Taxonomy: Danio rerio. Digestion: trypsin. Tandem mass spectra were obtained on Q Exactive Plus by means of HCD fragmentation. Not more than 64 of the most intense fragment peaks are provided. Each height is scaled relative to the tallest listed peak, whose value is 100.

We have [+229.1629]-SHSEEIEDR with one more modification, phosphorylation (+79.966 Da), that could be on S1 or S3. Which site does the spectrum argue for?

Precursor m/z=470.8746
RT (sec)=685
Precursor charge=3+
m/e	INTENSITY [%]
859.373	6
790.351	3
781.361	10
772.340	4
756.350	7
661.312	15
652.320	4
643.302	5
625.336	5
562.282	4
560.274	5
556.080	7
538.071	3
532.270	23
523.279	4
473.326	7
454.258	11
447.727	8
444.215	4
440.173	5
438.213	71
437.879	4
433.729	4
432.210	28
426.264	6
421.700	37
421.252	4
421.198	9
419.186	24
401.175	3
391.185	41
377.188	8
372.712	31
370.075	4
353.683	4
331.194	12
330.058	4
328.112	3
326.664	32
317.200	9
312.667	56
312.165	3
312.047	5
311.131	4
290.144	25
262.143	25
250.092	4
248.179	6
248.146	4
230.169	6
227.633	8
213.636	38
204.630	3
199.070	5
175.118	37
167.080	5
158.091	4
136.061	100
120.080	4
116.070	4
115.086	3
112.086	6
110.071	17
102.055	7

The modification is located at S3, i.e. [+229.1629]-SHS[+79.9663]EEIEDR. What is seen for b(2)²⁺ at 227.633, b(1) at 317.200 and b(2) at 454.258 fits S3 and does not fit S1.

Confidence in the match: firm, 99%
Fragment ions: imm(E) at 102.055; imm(H) at 110.071; imm(R-NH3) at 112.086; y(1)-NH3 at 158.091; y(1) at 175.118; b(2)²⁺ at 227.633; cleaved tag at 230.169; b(3)-H3PO4²⁺ at 262.143; y(2) at 290.144; b(3)²⁺ at 311.131; b(1) at 317.200; b(4)-H3PO4²⁺ at 326.664; b(5)-H3PO4²⁺ at 391.185; y(3)-H2O at 401.175; y(3) at 419.186; a(2) at 426.264; p-H3PO4³⁺ at 438.213; b(5)²⁺ at 440.173; b(6)-H3PO4²⁺ at 447.727; b(2) at 454.258; b(3)-H3PO4 at 523.279; y(4) at 532.270; y(5)-H2O at 643.302; b(4)-H3PO4 at 652.320; y(5) at 661.312; y(6)-H2O at 772.340; b(5)-H3PO4 at 781.361; y(6) at 790.351; y(7)-H3PO4 at 859.373